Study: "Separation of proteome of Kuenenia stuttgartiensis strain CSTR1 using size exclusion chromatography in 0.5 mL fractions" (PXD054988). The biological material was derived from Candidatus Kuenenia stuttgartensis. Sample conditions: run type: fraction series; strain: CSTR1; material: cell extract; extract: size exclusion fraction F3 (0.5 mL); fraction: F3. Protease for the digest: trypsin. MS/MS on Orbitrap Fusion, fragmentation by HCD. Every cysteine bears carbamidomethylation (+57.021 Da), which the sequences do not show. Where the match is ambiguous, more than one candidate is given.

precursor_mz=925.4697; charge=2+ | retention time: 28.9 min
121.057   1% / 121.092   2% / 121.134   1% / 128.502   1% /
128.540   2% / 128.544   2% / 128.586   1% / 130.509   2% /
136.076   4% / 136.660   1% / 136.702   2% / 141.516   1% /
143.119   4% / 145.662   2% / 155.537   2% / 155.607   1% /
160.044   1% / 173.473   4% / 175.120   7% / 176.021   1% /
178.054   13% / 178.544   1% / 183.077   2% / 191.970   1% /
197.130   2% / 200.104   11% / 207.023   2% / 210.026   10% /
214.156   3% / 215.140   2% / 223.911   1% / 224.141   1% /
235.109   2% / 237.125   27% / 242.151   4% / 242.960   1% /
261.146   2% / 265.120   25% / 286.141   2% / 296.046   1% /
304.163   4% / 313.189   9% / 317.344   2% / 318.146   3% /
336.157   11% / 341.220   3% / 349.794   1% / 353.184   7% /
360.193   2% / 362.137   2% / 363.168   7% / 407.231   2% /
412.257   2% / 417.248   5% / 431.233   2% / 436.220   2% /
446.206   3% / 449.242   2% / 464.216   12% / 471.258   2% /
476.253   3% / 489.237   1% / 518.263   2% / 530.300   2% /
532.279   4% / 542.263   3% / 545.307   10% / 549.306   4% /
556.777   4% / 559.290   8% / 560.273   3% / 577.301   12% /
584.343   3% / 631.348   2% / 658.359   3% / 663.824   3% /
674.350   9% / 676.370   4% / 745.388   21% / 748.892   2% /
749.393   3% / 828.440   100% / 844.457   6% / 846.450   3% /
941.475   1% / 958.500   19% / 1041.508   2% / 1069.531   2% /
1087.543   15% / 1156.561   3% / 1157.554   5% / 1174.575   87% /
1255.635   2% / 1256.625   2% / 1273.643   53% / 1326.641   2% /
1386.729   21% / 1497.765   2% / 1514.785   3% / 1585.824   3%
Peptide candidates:
1) TYAQLVSENVAEQLER - 99%
Mods: none
Formula: C79H128N22O29
Mass error: +1.7 ppm
Bonds covered: 14 of 15
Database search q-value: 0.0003
Source protein: Small ribosomal subunit protein uS3 (rpsC, Q1Q151)
Position in protein: 111-126
Neutral mass: 1848.925 Da
Interpreted peaks:
ion	m/z
immonium Y	136.076
y1	175.120
int AQ	200.104
int QL-CO	214.156
int YA	235.109
a2	237.125
int QL	242.151
b2	265.120
y2	304.163
int AQL	313.189
b3-H2O	318.146
b3	336.157
int QLV	341.220
int YAQ	363.168
int AQLV	412.257
y3	417.248
a4	436.220
b4-H2O	446.206
b4	464.216
int YAQL	476.253
y4	545.307
a5	549.306
b5-H2O	559.290
b5-NH3	560.273
b5	577.301
b6-H2O	658.359
y5	674.350
b6	676.370
y6	745.388
y13-H2O^2	748.892
y13-H2O^2 iso1	749.393
y7	844.457
y8-NH3	941.475
y8	958.500
y9-H2O	1069.531
y9	1087.543
y10-H2O	1156.561
y10-NH3	1157.554
y10	1174.575
y11-H2O	1255.635
y11-NH3	1256.625
y11	1273.643
y12	1386.729
y13-NH3	1497.765
y13	1514.785
y14	1585.824